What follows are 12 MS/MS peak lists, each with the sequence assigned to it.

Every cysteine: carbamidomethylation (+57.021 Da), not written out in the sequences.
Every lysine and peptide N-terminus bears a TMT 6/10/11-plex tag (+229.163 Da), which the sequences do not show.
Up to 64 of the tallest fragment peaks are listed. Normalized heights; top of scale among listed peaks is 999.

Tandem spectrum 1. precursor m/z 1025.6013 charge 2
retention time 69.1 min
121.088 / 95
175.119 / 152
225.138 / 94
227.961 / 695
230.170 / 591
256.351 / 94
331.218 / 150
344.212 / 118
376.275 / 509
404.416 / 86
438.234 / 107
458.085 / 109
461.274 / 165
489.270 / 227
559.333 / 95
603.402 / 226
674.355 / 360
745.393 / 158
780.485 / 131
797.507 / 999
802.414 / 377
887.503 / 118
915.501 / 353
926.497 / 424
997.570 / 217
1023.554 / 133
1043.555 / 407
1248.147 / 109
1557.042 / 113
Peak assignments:
230.17 whole tag
331.22 b1
376.28 y1
559.33 b3
603.40 y3
674.36 b4
745.39 b5
780.49 y5-17
797.51 y5
802.41 b6
887.50 a7
915.50 b7
1043.56 b8
Putative IDs: {"TIDDAGLQPLPPNLK": 0.99}
Error: +0.2 ppm
Bonds covered: 10 of 14
Species: Drosophila melanogaster

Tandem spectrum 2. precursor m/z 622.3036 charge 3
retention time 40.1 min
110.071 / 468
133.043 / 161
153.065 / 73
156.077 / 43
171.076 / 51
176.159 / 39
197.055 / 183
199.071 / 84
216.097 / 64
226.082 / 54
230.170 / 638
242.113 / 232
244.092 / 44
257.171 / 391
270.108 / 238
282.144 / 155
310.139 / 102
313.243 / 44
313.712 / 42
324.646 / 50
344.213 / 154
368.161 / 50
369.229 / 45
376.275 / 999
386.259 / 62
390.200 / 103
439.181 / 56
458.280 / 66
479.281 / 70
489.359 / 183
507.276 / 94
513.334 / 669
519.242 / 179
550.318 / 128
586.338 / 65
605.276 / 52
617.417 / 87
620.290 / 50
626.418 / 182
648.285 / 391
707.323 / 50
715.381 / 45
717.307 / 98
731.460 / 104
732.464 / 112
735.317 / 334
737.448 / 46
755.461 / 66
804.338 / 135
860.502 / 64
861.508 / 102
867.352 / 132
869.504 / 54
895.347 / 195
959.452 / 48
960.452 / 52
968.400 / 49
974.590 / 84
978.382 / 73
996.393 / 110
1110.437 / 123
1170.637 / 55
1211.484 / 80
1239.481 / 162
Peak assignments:
110.07 immonium H
133.04 immonium C(cam)
216.10 TN internal
226.08 NE-18 internal
230.17 whole tag
244.09 NE internal
257.17 y2(2+)
313.71 y3(2+)
369.23 y4-18(2+)
376.28 y1
390.20 b1
513.33 y2
519.24 b2
620.29 a3
626.42 y3
648.29 b3
707.32 a4
717.31 b4-18
735.32 b4
737.45 y4-18
755.46 y4
867.35 a5
869.50 y5
895.35 b5
968.40 a6
978.38 b6-18
996.39 b6
1110.44 b7
1211.48 a8
1239.48 b8
Putative IDs: {"CEESCTNELHK": 0.99}
Error: +1.5 ppm
Bonds covered: 10 of 10
Species: Drosophila melanogaster

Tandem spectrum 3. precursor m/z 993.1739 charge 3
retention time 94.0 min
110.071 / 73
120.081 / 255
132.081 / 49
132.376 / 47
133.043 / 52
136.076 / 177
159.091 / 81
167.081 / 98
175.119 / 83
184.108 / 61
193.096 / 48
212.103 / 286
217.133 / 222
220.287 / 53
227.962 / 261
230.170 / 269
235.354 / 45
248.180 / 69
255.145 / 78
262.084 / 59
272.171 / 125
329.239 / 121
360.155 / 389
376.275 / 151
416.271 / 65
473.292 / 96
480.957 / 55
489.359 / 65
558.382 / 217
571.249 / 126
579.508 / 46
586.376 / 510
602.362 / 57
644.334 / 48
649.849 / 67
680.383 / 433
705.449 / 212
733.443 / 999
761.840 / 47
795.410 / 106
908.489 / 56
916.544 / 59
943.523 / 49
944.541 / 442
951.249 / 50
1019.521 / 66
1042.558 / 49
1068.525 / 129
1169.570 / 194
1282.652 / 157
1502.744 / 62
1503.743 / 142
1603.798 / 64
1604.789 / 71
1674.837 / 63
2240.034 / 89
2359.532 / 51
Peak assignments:
110.07 immonium H
120.08 immonium F
133.04 immonium C(cam)
136.08 immonium Y
175.12 y1
184.11 PN-28 internal
212.10 PN internal
230.17 whole tag
255.15 y2-17
262.08 TC internal
272.17 y2
329.24 b1
360.16 PFD internal
416.27 b2
473.29 b3
558.38 a4
571.25 PNPFD internal
586.38 b4
680.38 y6
705.45 a5
733.44 b5
795.41 y7
908.49 y8
916.54 a7
944.54 b7
1068.53 y9
1169.57 y10
1282.65 y11
1502.74 y13
1603.80 y14
1604.79 y14 isotope
1674.84 y15
Putative IDs: {"VSGLFPNPFDATGYLTCIDGHTLPR": 0.99}
Error: -0.3 ppm
Bonds covered: 17 of 24
Species: Drosophila melanogaster

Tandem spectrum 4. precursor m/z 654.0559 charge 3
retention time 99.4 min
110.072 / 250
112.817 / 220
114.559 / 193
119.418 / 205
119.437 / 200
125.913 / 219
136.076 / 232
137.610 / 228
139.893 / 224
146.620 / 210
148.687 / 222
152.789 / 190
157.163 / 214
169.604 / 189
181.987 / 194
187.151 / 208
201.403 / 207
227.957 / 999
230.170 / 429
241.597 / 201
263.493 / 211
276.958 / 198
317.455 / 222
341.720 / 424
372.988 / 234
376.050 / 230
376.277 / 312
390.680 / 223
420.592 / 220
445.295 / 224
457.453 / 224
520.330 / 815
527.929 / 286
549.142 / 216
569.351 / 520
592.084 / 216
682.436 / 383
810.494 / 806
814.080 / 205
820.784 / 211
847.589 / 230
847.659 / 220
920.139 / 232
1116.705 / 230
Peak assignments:
230.17 whole tag
376.28 y1
445.30 y2-18
520.33 y3
569.35 b3
682.44 b4
810.49 b5
Putative IDs: {"EPLIQIAMTTLGSK": 0.90}
Error: -1.1 ppm
Bonds covered: 5 of 13

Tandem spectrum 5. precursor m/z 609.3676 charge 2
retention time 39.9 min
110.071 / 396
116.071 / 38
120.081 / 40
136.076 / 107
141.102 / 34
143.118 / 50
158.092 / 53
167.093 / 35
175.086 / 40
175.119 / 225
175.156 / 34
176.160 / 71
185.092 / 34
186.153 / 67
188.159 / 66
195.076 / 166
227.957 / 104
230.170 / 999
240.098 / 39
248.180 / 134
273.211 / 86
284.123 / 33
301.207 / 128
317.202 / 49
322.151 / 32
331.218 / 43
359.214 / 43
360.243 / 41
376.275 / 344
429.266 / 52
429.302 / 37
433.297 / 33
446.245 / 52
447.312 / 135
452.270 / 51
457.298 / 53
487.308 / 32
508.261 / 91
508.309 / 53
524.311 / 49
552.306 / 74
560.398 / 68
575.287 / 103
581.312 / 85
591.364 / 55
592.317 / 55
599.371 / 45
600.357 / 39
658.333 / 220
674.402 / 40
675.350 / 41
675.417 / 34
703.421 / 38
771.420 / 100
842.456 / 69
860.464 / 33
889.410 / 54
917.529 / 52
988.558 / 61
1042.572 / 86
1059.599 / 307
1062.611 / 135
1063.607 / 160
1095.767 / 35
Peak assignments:
230.17 whole tag
273.21 a1
301.21 b1
376.28 y1
429.27 b2
429.30 y2-18
447.31 y2
560.40 y3
600.36 prec-18(2+)
658.33 b4
675.42 y4
771.42 b5
842.46 b6
917.53 y6
Putative IDs: {"AQNDIAK": 0.99}
Error: +2.1 ppm
Bonds covered: 6 of 6
Species: Drosophila melanogaster

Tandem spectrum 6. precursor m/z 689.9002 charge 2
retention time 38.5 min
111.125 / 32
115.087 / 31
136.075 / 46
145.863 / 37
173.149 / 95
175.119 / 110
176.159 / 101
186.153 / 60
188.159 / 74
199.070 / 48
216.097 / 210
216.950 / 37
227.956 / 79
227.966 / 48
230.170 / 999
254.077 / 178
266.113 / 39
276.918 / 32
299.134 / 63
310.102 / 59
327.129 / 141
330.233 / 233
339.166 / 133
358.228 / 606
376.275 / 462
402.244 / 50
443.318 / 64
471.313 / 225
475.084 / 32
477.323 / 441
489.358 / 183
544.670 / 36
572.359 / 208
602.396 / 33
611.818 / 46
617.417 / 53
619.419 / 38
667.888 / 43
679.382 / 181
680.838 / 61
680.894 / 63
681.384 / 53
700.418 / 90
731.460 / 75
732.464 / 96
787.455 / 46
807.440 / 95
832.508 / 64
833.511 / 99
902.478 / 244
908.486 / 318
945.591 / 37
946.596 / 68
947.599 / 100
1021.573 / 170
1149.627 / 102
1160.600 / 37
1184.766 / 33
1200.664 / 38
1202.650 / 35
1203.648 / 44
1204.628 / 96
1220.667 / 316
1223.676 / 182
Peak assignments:
216.10 QS internal
230.17 whole tag
330.23 a1
358.23 b1
376.28 y1
443.32 a2
471.31 b2
477.32 y2
572.36 b3
679.38 y4
680.89 prec-18(2+)
681.38 prec-17(2+)
700.42 b4
787.46 b5
807.44 y5
902.48 b6
908.49 y6
1021.57 y7
Putative IDs: {"QITQSDTK": 0.99}
Error: -0.8 ppm
Bonds covered: 7 of 7
Species: Drosophila melanogaster

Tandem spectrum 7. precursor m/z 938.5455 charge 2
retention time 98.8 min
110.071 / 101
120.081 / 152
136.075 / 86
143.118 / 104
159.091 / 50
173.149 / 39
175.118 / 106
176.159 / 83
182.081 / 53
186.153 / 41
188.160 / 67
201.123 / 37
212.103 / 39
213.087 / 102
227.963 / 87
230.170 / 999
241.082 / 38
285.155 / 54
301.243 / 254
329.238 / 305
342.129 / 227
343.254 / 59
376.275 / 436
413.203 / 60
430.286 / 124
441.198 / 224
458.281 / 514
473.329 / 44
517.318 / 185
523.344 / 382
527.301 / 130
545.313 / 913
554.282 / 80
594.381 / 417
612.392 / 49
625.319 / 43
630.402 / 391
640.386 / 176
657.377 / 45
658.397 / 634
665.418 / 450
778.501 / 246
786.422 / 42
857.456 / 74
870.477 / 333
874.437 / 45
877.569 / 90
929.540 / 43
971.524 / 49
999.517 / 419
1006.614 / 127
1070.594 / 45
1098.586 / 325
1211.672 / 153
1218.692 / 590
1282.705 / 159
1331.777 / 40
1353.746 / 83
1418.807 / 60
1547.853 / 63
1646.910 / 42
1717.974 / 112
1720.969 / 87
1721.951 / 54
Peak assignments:
120.08 immonium F
201.12 SL internal
213.09 PD internal
230.17 whole tag
301.24 a1
329.24 b1
342.13 PDE internal
376.28 y1
413.20 SLPD internal
430.29 a2
441.20 PDEV internal
458.28 b2
517.32 a3
523.34 y2
527.30 b3-18
545.31 b3
554.28 PDEVI internal
594.38 y3
625.32 PDEVIA internal
630.40 a4
640.39 b4-18
658.40 b4
665.42 y4
778.50 y5
870.48 b6
877.57 y6
929.54 prec-18(2+)
971.52 a7
999.52 b7
1006.61 y7
1070.59 a8
1098.59 b8
1211.67 b9
1218.69 y9
1282.71 b10
1331.78 y10
1353.75 b11
1418.81 y11
1547.85 y12
Putative IDs: {"VESLPDEVIAAFK": 0.99}
Error: +0.3 ppm
Bonds covered: 11 of 12
Species: Drosophila melanogaster

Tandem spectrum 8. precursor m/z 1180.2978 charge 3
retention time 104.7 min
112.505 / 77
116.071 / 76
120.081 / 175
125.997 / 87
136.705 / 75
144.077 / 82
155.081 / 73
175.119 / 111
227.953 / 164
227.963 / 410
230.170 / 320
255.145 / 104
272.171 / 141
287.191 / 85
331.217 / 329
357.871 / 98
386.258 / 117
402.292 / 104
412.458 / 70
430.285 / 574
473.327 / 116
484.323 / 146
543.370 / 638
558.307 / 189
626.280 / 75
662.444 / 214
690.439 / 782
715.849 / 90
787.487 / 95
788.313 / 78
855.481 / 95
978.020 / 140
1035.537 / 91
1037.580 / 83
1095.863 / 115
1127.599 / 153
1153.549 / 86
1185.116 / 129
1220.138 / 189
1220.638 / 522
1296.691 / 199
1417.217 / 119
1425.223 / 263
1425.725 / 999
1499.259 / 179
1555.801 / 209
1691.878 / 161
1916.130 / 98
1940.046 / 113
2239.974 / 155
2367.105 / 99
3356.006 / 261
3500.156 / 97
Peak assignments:
120.08 immonium F
175.12 y1
230.17 whole tag
255.15 y2-17
272.17 y2
331.22 b1
402.29 a2
430.29 b2
484.32 y4
543.37 b3
662.44 a4
690.44 b4
787.49 b5
978.02 y16(2+)
1127.60 y19(2+)
1220.14 y21(2+)
1220.64 y21(2+) isotope
1296.69 y11
1425.22 y25(2+)
Putative IDs: {"TVLFPPTDANGEIPELYRPAEWLSEVIPR": 0.90}
Error: +0.1 ppm
Bonds covered: 12 of 28
Species: Drosophila melanogaster

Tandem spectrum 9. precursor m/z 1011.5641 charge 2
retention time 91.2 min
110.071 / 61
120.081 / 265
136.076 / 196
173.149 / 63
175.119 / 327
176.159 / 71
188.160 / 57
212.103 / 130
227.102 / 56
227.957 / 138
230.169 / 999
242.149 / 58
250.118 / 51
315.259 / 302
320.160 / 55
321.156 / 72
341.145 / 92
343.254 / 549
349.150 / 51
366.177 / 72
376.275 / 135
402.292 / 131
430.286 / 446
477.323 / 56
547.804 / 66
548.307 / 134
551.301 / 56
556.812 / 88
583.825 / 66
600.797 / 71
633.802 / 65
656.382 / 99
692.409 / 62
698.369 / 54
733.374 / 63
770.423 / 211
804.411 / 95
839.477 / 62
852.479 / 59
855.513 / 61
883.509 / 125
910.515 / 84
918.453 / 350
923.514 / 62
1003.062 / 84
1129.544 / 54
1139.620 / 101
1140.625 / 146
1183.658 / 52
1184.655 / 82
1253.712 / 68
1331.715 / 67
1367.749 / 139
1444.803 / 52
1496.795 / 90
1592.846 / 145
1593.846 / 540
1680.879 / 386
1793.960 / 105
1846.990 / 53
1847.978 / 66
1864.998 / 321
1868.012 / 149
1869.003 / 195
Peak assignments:
120.08 immonium F
136.08 immonium Y
175.12 y1
230.17 whole tag
315.26 a1
320.16 TAF internal
321.16 y2-17
341.15 PEN internal
343.25 b1
402.29 a2
430.29 b2
656.38 b4
692.41 y5
770.42 b5
839.48 y6
855.51 a6
883.51 b6
910.52 y7
1139.62 y9
1183.66 b9
1592.85 y13
Putative IDs: {"LSPENLQTAFIQIYR": 0.99}
Error: -0.6 ppm
Bonds covered: 9 of 14

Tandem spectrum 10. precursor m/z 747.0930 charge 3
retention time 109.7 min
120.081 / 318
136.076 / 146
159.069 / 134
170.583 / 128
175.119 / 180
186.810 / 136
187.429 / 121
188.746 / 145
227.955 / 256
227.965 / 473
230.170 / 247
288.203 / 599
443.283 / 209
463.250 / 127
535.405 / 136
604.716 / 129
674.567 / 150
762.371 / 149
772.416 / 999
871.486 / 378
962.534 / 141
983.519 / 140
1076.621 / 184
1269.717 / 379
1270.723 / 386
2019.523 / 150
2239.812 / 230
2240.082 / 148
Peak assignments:
120.08 immonium F
175.12 y1
230.17 whole tag
288.20 y2
443.28 b3
772.42 b6
871.49 b7
962.53 y8
1269.72 y11
1270.72 y11 isotope
Putative IDs: {"GGVQSNVVPPLLEAVFDIR": 0.90}
Error: -0.2 ppm
Bonds covered: 7 of 18

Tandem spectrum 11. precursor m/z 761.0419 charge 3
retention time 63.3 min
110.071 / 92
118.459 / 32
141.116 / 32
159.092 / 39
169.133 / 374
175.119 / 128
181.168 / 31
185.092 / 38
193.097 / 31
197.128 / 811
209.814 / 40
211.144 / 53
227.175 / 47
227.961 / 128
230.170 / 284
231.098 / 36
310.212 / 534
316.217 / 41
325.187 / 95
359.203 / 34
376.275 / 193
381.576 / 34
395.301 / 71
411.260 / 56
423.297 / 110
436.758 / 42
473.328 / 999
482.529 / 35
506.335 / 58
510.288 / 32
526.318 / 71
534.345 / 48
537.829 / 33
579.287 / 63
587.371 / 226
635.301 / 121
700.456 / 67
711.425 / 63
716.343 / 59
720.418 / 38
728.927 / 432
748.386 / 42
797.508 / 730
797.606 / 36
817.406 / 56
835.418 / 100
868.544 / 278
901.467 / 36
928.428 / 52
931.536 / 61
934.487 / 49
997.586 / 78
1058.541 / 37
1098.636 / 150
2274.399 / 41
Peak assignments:
110.07 immonium H
175.12 y1
230.17 whole tag
359.20 y3
579.29 y5
635.30 b4
716.34 y6
748.39 b5
817.41 b6-18
835.42 b6
928.43 y8-64
934.49 b7
Putative IDs: {"CSGTISVLELM(ox)EHGYPSR": 0.90}
Error: -1.9 ppm
Bonds covered: 8 of 17
Species: Drosophila melanogaster

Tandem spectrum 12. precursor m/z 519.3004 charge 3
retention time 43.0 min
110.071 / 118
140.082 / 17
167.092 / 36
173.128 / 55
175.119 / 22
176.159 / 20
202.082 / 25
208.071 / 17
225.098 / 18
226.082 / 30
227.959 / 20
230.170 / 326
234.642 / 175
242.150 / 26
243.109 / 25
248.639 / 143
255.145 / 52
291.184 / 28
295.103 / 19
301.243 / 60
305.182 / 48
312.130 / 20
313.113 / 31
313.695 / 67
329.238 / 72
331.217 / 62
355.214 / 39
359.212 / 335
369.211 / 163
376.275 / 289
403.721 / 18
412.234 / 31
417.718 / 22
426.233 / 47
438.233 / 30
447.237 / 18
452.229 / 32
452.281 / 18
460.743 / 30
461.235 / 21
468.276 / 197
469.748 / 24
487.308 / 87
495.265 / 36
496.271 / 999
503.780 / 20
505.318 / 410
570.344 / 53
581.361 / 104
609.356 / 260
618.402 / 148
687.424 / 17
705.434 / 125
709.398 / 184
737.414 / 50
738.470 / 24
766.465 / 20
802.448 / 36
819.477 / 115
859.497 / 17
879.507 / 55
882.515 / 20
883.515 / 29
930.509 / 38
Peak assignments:
110.07 immonium H
202.08 NS internal
230.17 whole tag
242.15 IQ internal
243.11 QN internal
248.64 b2(2+)
305.18 b3(2+)
331.22 a1
359.21 b1
369.21 b4(2+)
376.28 y1
417.72 b5-17(2+)
426.23 b5(2+)
460.74 b6-18(2+)
461.24 b6-17(2+)
468.28 a2
469.75 b6(2+)
487.31 y2-18
496.27 b2
505.32 y2
581.36 a3
609.36 b3
618.40 y3
687.42 y4-18
705.43 y4
737.41 b4
802.45 y5-17
819.48 y5
930.51 y6-17
Putative IDs: {"EHIQNSLEK": 0.99}
Error: +1.4 ppm
Bonds covered: 8 of 8
Species: Drosophila melanogaster

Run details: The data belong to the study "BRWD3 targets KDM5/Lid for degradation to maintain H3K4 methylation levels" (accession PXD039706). The sample was obtained from Drosophila melanogaster. Sample details: material: embryos; time: 18-24 h after egg laying; extract: anti-HA immunoprecipitation; mixed conditions: BRWD3-HA IP and Oregon-R control IP, 3 replicates each. The peptides come from proteins digested with trypsin. Which instrument and fragmentation? Orbitrap Fusion and HCD.